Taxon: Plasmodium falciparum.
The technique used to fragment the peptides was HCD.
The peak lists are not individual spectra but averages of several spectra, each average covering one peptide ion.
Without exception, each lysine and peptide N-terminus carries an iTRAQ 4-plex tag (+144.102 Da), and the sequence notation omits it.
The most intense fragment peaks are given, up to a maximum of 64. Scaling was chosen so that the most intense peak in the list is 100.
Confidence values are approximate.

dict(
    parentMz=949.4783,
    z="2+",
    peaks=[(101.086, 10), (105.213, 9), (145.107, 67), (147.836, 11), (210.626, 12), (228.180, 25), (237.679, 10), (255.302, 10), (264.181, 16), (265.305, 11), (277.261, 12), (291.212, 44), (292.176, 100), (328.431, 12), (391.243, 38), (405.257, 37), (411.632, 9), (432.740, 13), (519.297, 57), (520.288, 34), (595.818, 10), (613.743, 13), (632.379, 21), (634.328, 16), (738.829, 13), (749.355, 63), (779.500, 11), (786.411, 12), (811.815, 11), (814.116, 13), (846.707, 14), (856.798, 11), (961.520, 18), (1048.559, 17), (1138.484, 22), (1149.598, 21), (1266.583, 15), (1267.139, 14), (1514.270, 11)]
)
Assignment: FVENDTSSNQLNNK
Conf.: almost certain
Modified residues: only the fixed ones | Monoisotopic mass: 1896.9421 Da | Stretches of unproven order: S8-N9
Labelled peaks: [(145.107, "intact tag"), (264.181, "a1"), (291.212, "y1"), (292.176, "b1"), (391.243, "b2"), (405.257, "y2"), (519.297, "y3"), (520.288, "b3"), (632.379, "y4"), (634.328, "b4"), (749.355, "b5"), (961.520, "y7"), (1048.559, "y8"), (1138.484, "b9"), (1149.598, "y9"), (1266.583, "b10")]